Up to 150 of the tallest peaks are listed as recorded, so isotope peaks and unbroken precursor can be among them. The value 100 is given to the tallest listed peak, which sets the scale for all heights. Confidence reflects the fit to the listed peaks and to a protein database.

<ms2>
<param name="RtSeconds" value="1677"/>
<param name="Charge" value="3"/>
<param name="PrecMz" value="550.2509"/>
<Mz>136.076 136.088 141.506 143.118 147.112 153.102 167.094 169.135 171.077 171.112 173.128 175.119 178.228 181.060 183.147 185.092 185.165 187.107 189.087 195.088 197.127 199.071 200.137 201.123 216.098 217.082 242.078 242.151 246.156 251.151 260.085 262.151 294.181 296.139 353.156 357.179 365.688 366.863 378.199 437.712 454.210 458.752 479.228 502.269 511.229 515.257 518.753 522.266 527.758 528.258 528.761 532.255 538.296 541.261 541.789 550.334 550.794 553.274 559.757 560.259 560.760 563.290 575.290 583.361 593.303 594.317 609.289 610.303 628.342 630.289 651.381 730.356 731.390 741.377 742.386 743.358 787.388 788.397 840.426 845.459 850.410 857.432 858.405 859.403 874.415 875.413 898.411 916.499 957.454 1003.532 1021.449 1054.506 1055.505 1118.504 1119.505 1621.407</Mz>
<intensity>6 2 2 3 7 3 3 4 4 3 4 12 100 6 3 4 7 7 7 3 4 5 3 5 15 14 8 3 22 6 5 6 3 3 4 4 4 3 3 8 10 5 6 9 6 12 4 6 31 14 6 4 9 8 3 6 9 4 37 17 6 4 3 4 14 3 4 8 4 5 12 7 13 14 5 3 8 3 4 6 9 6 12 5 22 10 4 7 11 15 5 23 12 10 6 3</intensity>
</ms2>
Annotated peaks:
- y10 2+, 559.757
- y10-CH4SO 2+, 527.758
- y10-CH4SO, 1054.506
- y2, 246.156
- y8, 874.415
- y10 2+ iso1, 560.259
- b2, 216.098
- y5, 593.303
- y10-CH4SO 2+ iso1, 528.258
- y10-CH4SO iso1, 1055.505
- y1, 175.119
- y9-CH4SO, 957.454
- y8 iso1, 875.413
- y10, 1118.504
- y8 2+, 437.712
- y7, 787.388
- y6, 730.356
- y9 2+, 511.229
- y10 iso1, 1119.505
- y10 2+ iso2, 560.760
- y9-CH4SO 2+, 479.228
- y10-CH4SO 2+ iso2, 528.761
- y4, 522.266
- y9, 1021.449
- b2-NH3, 199.071
- int(SGHA), 353.156
- y6 2+, 365.688
- y11 2+, 609.289
- y5-H2O, 575.290
- y7 iso1, 788.397
Matches: {"SQSEVPM[Oxidation]SGHAFEAR": 0.99}
Elemental formula: C68H105N21O25S | Explained intensity: 42% | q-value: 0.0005 | Peptide ends: one end was not made by the enzyme | Residues the ladder does not order: S1-Q2, S3-E4, F12-E13

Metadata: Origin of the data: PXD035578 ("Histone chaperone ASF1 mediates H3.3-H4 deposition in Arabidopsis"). The sample material stems from Arabidopsis thaliana. Conditions of this sample: strain: Col-0; method: IP-MS, 140 min gradient, Orbitrap. The digesting enzyme was trypsin. MS/MS fragmentation: HCD.